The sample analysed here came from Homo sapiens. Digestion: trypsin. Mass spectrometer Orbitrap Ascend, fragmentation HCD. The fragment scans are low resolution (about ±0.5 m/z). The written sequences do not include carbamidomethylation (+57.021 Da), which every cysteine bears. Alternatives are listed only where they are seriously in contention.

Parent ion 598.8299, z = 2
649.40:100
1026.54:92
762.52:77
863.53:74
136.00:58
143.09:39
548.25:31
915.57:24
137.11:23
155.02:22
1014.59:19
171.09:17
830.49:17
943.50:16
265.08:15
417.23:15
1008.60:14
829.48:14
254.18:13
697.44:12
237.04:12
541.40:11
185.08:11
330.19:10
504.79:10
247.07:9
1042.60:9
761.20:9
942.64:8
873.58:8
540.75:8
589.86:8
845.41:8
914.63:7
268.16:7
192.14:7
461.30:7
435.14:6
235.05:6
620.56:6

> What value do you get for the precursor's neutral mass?
Using (m/z − 1.00728) × 2, the mass is 1195.645 Da.

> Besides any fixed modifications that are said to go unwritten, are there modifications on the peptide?
Yes, specifically a heavy SILAC label on R10.

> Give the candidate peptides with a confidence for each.
AVYTLTSLYR(+10) 99%

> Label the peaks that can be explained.
y1 = 185.08 | y3 = 461.30 | y4 = 548.25 | y5 = 649.40 | y6 = 762.52 | y7 = 863.53 | y8 = 1026.54 | b2 = 171.09 | b4 = 435.14 | y2-H2O = 330.19 | y7-H2O = 845.41 | y8-H2O = 1008.60 | y8-H2O(2+) = 504.79 | b4-H2O = 417.23 | a2 = 143.09 | prec-H2O(2+) = 589.86 | imm(Y) = 136.00